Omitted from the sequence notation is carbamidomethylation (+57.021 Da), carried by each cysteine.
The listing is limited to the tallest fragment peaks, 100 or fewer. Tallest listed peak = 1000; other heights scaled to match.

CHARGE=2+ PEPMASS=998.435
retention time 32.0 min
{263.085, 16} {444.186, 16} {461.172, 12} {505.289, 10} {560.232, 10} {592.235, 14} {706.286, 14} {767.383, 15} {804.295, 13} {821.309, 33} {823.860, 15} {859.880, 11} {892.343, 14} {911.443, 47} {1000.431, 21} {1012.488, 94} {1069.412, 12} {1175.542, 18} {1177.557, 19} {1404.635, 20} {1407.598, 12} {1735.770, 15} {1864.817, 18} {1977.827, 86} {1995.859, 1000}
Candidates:
1. MMSIENDYTGSDFSASLK (very high)
Modified residues: none | Formula: C84H130N20O32S2 | Share of listed intensity explained: 85% | Taxon: Periconia digitata
Assignments:
  1995.859 parent
  1012.488 y(10)
  911.443 y(9)
  821.309 b(7)
  1404.635 y(13)
  1864.817 y(17)
  1175.542 y(11)
  263.085 b(2)
  767.383 y(7)
  823.860 y(15)++
  592.235 b(5)
  706.286 b(6)
  804.295 b(7)-NH3
  505.289 y(5)

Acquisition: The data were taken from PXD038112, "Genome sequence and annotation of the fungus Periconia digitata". The material is from Periconia digitata. Sample conditions: strain: Y3 (CNCM I-4278); material: mycelium. The proteins were cleaved with trypsin. Which instrument? timsTOF Pro.